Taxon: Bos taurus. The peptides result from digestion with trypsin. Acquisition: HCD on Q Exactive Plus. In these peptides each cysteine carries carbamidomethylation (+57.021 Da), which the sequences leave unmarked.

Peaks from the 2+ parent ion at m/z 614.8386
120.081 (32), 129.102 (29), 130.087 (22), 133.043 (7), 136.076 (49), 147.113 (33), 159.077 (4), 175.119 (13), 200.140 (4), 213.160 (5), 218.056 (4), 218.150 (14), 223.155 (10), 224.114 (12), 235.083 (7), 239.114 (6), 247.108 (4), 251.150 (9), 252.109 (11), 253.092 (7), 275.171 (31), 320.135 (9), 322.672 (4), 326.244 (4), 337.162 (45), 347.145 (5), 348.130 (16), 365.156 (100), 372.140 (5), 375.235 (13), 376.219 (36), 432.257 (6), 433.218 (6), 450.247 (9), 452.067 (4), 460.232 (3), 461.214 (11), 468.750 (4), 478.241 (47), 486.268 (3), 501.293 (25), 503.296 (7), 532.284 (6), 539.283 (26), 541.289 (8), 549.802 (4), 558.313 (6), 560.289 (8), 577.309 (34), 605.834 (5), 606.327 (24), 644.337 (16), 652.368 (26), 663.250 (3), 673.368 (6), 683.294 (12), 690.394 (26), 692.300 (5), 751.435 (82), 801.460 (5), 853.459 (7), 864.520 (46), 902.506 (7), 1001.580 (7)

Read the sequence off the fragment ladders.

Precursor m/z = 614.8386, charge = 2+, neutral mass = 1227.663 Da.

y ladder as read from the C-terminus, with water plus a proton (19.018) as the base:
y1 147.113: +128.095 = K
y2 218.150: +71.037 = A
y3 275.171: +57.021 = G
y4 376.219: +101.048 = T
y5 539.283: +163.064 = Y
y6 652.368: +113.085 = L/I
y7 751.435: +99.067 = V
y8 864.520: +113.085 = L/I
y9 1001.580: +137.060 = H
Final y -> MH+: 227.09 = a stretch of undetermined residues

b series, reading in from the N-terminus, initial value a proton (1.007):
b? 365.156: +364.149 = a stretch of undetermined residues
b? 478.241: +113.085 = L/I
b? 577.309: +99.068 = V
b? 690.394: +113.085 = L/I
b? 853.459: +163.065 = Y

These singly charged ions give only part of the sequence: <gap 227.09>HLVLYTGAK. Leu and Ile weigh the same, so both are written L.

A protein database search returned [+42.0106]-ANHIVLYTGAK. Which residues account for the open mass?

227.09 Da is [+42.0106]-AN, whose residues add up to 227.091.
Peptide mass: 1227.661 Da (calculated).

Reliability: secure, 99%
Peak labels: {"129.102": "y1-H2O", "130.087": "y1-NH3", "136.076": "Imm-Y", "147.113": "y1", "159.077": "int(TG)", "200.140": "y2-H2O", "213.160": "int(IV)", "218.150": "y2", "223.155": "int(HI-CO)", "224.114": "int(NH-CO)", "251.150": "int(HI)", "252.109": "int(NH)", "275.171": "y3", "326.244": "int(IVL)", "337.162": "a3", "347.145": "b3-H2O", "348.130": "b3-NH3", "365.156": "b3", "376.219": "y4", "450.247": "a4", "460.232": "b4-H2O", "461.214": "b4-NH3", "468.750": "b8-H2O++", "478.241": "b4", "501.293": "y9++", "539.283": "y5", "549.802": "y10-NH3++", "558.313": "y10++", "560.289": "b5-NH3", "577.309": "b5", "605.834": "precursor-H2O++", "606.327": "precursor-NH3++", "652.368": "y6", "673.368": "b6-NH3", "690.394": "b6", "751.435": "y7", "853.459": "b7", "864.520": "y8", "1001.580": "y9"}